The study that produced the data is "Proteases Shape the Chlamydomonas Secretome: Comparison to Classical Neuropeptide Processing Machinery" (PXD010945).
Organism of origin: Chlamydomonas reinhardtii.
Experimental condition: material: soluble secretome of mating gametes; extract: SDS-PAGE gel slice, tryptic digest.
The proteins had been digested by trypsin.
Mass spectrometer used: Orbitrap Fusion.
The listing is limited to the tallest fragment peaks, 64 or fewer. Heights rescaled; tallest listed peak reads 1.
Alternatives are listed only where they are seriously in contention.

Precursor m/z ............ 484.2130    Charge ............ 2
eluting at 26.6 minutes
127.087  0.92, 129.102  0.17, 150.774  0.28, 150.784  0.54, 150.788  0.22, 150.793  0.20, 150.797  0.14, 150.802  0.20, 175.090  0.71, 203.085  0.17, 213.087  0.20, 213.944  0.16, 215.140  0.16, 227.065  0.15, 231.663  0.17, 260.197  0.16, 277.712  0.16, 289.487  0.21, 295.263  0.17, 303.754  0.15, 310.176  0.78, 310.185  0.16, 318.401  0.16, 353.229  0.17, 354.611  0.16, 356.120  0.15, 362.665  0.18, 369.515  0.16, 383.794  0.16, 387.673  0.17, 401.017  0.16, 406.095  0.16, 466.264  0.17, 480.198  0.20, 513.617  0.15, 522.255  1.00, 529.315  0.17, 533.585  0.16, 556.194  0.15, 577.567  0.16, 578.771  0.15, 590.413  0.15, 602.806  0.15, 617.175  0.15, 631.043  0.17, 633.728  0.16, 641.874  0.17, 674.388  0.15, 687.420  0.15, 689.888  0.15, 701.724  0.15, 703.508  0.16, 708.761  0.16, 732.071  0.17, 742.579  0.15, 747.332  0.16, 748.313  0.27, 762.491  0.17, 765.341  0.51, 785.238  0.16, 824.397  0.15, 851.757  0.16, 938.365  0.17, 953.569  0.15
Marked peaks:
* 310.176 = y2
* 522.255 = y4
* 765.341 = y6
* 203.085 = b2
* 129.102 = y1-H2O
* 747.332 = y6-H2O
* 748.313 = y6-NH3
* 175.090 = a2
Match: AMQDPDYK (90%)
Mods: none
Molecular formula: C41H62N10O15S
Calculated monoisotopic mass: 966.4117 Da
Precursor mass error: -0.2 ppm
Explained intensity: 27%
Backbone bonds with an ion: 3 of 7
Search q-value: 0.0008
From protein: STI1/HOP DP domain-containing protein (CHLRE_03g173350v5, A0A2K3DX75)
Taxon: Chlamydomonas reinhardtii